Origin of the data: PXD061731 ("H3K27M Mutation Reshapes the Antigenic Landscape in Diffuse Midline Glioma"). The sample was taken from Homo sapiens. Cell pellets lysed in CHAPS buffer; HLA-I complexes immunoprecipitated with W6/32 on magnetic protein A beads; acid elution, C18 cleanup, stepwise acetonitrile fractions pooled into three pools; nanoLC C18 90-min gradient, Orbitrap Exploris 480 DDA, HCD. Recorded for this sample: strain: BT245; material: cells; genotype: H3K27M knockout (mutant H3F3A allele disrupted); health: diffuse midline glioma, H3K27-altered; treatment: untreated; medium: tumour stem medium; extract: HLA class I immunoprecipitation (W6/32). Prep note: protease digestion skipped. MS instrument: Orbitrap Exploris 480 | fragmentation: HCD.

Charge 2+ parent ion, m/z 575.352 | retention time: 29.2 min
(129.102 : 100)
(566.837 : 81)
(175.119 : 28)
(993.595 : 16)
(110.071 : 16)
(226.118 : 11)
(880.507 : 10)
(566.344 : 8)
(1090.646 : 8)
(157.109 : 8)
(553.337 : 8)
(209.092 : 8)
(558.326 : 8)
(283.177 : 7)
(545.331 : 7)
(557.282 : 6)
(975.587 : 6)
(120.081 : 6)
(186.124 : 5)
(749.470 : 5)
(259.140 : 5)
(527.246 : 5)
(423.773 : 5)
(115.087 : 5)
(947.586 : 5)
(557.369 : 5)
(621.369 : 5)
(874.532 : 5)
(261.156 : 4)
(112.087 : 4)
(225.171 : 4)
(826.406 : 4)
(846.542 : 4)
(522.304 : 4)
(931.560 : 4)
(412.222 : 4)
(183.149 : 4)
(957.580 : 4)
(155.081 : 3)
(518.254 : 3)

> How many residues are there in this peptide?
Residues: 9.

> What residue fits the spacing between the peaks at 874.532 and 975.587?
The separation is 101.055, consistent with threonine (T) at residue mass 101.048.

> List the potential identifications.
RLMKVFVTR
Estimated confidence: almost certain, 99%

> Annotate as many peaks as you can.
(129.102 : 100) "unknown"
(566.837 : 81) "parent-NH3^2"
(175.119 : 28) "y1"
(993.595 : 16) "y8"
(110.071 : 16) "unknown"
(226.118 : 11) "unknown"
(880.507 : 10) "y7"
(566.344 : 8) "parent-H2O^2"
(1090.646 : 8) "unknown"
(157.109 : 8) "y1-H2O"
(553.337 : 8) "unknown"
(209.092 : 8) "unknown"
(558.326 : 8) "unknown"
(283.177 : 7) "unknown"
(545.331 : 7) "unknown"
(557.282 : 6) "unknown"
(975.587 : 6) "b8"
(120.081 : 6) "imm. F"
(186.124 : 5) "unknown"
(749.470 : 5) "y6"
(259.140 : 5) "y2-NH3"
(527.246 : 5) "unknown"
(423.773 : 5) "unknown"
(115.087 : 5) "unknown"
(947.586 : 5) "a8"
(557.369 : 5) "unknown"
(621.369 : 5) "y5"
(874.532 : 5) "b7"
(261.156 : 4) "unknown"
(112.087 : 4) "imm. R-NH3"
(225.171 : 4) "unknown"
(826.406 : 4) "unknown"
(846.542 : 4) "a7"
(522.304 : 4) "y4"
(931.560 : 4) "unknown"
(412.222 : 4) "unknown"
(183.149 : 4) "unknown"
(957.580 : 4) "b8-H2O"
(155.081 : 3) "unknown"
(518.254 : 3) "unknown"

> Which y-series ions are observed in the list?
y1, y4, y5, y6, y7 and y8.

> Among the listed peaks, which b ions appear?
b7 and b8.

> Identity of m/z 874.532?
The ion observed at m/z 874.532 is b7. It represents the first 7 residues (RLMKVFV), charge 1+.

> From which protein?
Glyoxylate reductase/hydroxypyruvate reductase (GRHPR, Q9UBQ7), residues 5 to 13.